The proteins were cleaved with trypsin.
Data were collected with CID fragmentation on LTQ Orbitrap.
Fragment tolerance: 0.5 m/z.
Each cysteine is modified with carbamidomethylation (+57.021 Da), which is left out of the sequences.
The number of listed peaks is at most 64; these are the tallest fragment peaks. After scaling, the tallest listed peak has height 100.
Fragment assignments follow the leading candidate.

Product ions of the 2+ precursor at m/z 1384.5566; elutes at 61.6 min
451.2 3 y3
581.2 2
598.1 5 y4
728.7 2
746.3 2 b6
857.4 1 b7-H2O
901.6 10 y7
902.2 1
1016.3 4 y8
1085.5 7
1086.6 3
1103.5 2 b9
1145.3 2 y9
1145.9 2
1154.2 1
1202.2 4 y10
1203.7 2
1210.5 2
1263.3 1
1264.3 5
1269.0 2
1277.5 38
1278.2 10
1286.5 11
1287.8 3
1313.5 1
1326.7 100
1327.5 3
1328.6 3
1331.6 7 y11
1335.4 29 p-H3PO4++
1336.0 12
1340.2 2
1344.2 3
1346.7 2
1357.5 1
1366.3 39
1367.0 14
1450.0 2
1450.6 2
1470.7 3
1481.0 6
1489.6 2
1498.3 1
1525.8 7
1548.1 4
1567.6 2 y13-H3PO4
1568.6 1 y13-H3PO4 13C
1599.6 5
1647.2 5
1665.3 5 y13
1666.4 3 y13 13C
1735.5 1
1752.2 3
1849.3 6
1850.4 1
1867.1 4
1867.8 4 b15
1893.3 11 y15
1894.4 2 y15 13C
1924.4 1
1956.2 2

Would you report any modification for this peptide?
Yes, phosphorylation on S10 and phosphorylation on S11.

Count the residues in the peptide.
22 residues in total.

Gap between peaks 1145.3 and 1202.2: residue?
Gap: 56.9 | Match: glycine (G) | Residue mass: 57.0

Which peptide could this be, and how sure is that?
ELKDLFELDS[Phospho]S[Phospho]EGEDSTDFFER
P(correct): 90%
Runners-up: n/a

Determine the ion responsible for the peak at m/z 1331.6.
For m/z 1331.6, the assignment is y11: the last 11 residues (EGEDSTDFFER), charge 1+.

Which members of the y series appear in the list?
y3, y4, y7, y8, y9, y10, y11, y13 and y15.